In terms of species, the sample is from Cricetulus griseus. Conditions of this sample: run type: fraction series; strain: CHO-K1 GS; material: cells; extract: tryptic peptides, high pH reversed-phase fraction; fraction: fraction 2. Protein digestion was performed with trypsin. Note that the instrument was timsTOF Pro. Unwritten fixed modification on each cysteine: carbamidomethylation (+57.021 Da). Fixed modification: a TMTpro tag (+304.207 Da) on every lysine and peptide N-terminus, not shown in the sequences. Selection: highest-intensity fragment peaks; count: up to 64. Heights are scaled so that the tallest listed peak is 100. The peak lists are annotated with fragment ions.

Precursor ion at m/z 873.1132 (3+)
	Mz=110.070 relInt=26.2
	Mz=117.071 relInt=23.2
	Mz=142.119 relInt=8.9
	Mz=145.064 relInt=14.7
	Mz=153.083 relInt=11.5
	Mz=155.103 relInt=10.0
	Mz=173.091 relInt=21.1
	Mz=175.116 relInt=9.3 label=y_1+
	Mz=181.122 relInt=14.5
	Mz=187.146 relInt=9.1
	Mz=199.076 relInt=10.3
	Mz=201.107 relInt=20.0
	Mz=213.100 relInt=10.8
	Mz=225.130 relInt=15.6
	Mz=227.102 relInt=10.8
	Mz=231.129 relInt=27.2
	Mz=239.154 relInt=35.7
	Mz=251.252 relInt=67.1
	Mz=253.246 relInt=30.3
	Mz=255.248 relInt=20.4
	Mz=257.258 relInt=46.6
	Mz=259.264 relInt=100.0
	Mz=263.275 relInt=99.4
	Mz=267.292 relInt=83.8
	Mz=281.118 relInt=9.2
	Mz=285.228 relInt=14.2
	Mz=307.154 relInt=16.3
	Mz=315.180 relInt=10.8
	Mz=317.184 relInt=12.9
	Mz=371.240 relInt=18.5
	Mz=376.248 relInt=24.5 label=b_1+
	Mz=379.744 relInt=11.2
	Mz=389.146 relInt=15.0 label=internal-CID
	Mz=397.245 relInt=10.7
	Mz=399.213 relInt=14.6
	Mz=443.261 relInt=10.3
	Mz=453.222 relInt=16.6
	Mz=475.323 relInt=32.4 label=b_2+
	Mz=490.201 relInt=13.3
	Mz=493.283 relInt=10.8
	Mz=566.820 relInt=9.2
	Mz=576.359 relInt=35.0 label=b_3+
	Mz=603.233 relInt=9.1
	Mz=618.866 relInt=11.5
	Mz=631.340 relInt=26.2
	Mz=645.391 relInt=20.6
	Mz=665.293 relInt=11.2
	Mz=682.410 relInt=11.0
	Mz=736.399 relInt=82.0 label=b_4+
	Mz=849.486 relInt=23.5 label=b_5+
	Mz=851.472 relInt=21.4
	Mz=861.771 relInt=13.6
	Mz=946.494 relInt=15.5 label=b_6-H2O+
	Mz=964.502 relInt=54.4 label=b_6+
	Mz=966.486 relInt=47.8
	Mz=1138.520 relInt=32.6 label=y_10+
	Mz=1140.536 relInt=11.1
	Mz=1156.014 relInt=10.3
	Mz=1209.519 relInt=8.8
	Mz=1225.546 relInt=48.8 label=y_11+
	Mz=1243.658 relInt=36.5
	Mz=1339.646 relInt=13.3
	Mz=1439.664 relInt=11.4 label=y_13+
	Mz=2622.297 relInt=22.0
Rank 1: AVTCIDLTTLSGDDTFSNVQR
Assignment confidence: 99%
Chemical formula: C104[13C]7H182N28[15N]2O40S
Calculated monoisotopic mass: 2616.3026 Da
Precursor error: +5.8 ppm
Intensity explained: 25%
Neutral mass: 2616.318 Da
Order not fixed by the main ion series: L7-T8, T9-L10, G12-Q20